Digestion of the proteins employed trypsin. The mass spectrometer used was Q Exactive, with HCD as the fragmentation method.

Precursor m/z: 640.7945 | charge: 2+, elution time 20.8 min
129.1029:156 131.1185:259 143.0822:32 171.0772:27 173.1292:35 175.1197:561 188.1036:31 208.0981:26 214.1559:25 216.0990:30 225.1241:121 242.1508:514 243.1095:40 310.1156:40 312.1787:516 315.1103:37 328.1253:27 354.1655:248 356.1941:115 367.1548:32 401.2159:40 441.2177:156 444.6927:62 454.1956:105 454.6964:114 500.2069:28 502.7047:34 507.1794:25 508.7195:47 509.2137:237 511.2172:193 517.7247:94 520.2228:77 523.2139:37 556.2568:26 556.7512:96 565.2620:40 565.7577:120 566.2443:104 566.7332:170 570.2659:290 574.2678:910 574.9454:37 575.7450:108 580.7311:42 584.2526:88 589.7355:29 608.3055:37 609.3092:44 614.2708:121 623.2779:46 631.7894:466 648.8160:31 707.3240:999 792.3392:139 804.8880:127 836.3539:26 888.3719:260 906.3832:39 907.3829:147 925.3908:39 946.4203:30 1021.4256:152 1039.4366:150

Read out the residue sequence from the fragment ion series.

Precursor m/z 640.7945, charge 2+, neutral mass 1279.574 Da.

y series (read from the C-terminus; start 19.018, water plus a proton):
y1 175.1197: +156.1019 = R
y2 312.1787: +137.0590 = H
y3 441.2177: +129.0390 = E
y4 570.2659: +129.0482 = E
y5 707.3240: +137.0581 = H
y ion 925.3908: +218.0668 = a mass that would fit A + M(+15.99), or M + S
y ion 1039.4366: +114.0458 = N
Last y ion to MH+: 241.15 = a mass that would fit L/I + Q

b series, read from the N-terminus, beginning at a proton (1.007):
b2 242.1508: +241.1435 = a mass that would fit L/I + Q
b3 356.1941: +114.0433 = N
b ion 574.2678: +218.0737 = a mass that would fit A + M(+15.99), or M + S

That gives [gap 241.1435]N[gap 218.0737]HEEHR; these steps do not settle the rest.

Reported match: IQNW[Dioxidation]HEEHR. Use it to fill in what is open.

241.1435 = IQ (calculated 241.143)
218.0737 = W[Dioxidation] (calculated 218.069)
Its calculated mass is 1279.569 Da, and the precursor gives 1279.574.

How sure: 90%
Peak labels:
m/z 707.32: y5
m/z 574.27: b4
m/z 175.12: y1
m/z 312.18: y2
m/z 242.15: b2
m/z 631.79: p-H2O^2
m/z 570.27: y4
m/z 354.17: y5^2
m/z 511.22: y7-H2O^2
m/z 441.22: y3
m/z 1021.43: y7-H2O
m/z 1039.44: y7
m/z 907.38: y6-H2O
m/z 225.12: b2-NH3
m/z 356.19: b3
m/z 454.70: y6-H2O^2 13C
m/z 454.20: y6-H2O^2
m/z 584.25: y8^2
m/z 520.22: y7^2
m/z 243.11: QN internal
m/z 925.39: y6
m/z 556.26: b4-H2O
m/z 214.16: a2